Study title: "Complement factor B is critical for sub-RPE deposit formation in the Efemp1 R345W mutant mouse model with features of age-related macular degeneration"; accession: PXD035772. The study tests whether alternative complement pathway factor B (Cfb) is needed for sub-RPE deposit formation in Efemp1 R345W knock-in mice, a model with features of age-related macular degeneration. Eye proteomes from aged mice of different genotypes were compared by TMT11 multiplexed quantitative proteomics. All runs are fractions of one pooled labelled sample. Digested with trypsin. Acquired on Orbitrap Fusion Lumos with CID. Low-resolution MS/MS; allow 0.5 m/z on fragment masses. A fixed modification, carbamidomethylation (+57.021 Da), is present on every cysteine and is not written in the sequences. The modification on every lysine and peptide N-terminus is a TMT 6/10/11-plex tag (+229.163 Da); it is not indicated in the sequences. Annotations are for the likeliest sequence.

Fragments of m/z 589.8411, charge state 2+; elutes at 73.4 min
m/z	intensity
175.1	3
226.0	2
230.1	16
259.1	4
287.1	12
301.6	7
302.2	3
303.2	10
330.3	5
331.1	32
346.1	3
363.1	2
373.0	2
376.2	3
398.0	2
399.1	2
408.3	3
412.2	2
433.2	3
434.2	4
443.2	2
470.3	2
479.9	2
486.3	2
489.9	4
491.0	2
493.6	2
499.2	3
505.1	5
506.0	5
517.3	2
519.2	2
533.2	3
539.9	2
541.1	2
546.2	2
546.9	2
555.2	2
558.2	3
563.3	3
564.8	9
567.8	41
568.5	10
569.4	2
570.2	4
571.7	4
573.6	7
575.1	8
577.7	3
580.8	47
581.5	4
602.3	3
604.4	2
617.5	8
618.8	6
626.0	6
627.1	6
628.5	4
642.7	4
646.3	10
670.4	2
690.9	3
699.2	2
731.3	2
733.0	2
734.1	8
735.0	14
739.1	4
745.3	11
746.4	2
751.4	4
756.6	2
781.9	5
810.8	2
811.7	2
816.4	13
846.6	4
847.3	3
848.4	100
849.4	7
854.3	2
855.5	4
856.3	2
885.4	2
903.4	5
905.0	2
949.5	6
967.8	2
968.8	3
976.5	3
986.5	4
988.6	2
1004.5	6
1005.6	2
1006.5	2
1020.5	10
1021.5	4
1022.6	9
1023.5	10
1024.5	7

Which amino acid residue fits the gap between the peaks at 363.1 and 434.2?
The gap equals 71.1 and corresponds to alanine (A), which has a residue mass of 71.0.

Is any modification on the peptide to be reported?
No, nothing to report.

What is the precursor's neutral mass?
It comes to 1177.668 Da, via (m/z − 1.00728) × 2.

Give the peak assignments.
175.1: y1, 259.1: y2-NH3, 303.2: a1, 331.1: b1, 346.1: y3-NH3, 363.1: y3, 434.2: y4, 533.2: y5, 580.8: p-H2O++, 646.3: b4, 745.3: b5, 746.4: b5 isotope, 751.4: y7, 816.4: b6, 848.4: y8, 849.4: y8 isotope, 885.4: b7-H2O, 903.4: b7, 986.5: b8-H2O, 1004.5: b8, 1005.6: b8 isotope

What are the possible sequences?
TPFAVASTR [0.99]

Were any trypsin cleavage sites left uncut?
No missed cleavages.

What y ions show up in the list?
y1, y3, y4, y5, y7 and y8.